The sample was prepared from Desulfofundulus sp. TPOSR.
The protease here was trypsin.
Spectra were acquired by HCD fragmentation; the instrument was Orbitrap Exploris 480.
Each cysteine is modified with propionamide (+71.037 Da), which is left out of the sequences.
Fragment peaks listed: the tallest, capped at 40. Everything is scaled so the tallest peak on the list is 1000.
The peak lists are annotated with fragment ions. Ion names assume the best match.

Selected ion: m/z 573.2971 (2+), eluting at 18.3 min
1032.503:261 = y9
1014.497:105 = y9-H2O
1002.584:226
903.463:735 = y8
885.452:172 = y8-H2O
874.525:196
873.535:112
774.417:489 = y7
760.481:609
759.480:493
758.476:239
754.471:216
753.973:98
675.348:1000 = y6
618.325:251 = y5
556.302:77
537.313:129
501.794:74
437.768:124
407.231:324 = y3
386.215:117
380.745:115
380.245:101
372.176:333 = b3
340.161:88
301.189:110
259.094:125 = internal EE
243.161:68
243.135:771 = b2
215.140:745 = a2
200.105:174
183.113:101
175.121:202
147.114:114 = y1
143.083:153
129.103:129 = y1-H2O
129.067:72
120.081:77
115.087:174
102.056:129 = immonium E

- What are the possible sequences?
  LEEVGPNPYK
Confidence: secure, 99%

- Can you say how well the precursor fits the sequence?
  Error +2.8 ppm vs. calculated m/z 573.2955.